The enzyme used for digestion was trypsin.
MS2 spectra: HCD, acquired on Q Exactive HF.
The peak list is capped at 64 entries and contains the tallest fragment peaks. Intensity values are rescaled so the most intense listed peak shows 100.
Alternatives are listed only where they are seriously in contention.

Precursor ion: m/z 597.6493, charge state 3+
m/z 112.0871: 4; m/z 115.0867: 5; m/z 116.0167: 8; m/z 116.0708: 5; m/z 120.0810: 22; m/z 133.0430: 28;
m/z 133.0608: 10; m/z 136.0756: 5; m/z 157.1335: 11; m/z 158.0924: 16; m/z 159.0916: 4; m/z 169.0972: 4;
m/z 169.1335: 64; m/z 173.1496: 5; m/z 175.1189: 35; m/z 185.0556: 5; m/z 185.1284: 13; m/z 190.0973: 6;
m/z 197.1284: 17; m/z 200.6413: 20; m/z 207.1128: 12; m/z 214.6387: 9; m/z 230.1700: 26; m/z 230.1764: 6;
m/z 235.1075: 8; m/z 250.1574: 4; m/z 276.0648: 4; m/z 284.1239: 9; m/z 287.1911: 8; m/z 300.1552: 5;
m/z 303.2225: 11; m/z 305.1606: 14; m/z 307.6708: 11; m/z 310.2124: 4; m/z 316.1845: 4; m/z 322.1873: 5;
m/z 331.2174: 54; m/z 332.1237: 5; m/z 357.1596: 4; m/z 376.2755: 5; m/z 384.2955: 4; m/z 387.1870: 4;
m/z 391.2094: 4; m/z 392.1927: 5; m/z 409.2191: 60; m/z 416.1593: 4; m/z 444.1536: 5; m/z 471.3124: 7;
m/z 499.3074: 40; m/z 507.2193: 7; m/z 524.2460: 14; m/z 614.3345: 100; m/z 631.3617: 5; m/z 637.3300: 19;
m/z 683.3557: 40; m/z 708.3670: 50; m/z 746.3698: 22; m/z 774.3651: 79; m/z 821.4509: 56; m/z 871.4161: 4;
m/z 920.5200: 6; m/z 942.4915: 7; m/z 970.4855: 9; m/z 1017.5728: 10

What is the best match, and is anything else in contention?
(+229.16)-TPADC(+57.02)PVIAIDSFR (near certain)

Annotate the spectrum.
112.0871 imm. R-NH3, 120.0810 imm. F, 133.0430 imm. C(cam), 157.1335 internal-IA-CO, 158.0924 y1-NH3, 169.0972 internal-PA, 169.1335 internal-PV-CO, 175.1189 y1, 185.1284 internal-IA, 197.1284 internal-PV, 207.1128 internal-SF-CO, 230.1700 tag ion, 235.1075 internal-SF, 276.0648 internal-DC(+57.02), 284.1239 internal-PAD, 300.1552 internal-AID, 303.2225 a1, 305.1606 y2-NH3, 310.2124 internal-PVI, 322.1873 y2, 331.2174 b1, 357.1596 internal-C(+57.02)PV, 387.1870 internal-AIDS, 391.2094 y3-H2O, 392.1927 y3-NH3, 409.2191 y3, 444.1536 internal-PADC(+57.02), 471.3124 a3, 499.3074 b3, 507.2193 y4-NH3, 524.2460 y4, 614.3345 b4, 637.3300 y5, 708.3670 y6, 746.3698 a5, 774.3651 b5, 821.4509 y7, 871.4161 b6, 920.5200 y8, 942.4915 a7, 970.4855 b7, 1017.5728 y9

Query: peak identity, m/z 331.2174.
The peak at m/z 331.2174 is b1: the first residue (T), charge 1+.

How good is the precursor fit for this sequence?
The expected m/z is 597.6485, making the error +1.4 ppm.

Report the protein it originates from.
Endoplasmic reticulum resident protein 44 (ERP44, Q9BS26), residues 314 to 327.

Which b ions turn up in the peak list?
b1, b3, b4, b5, b6 and b7.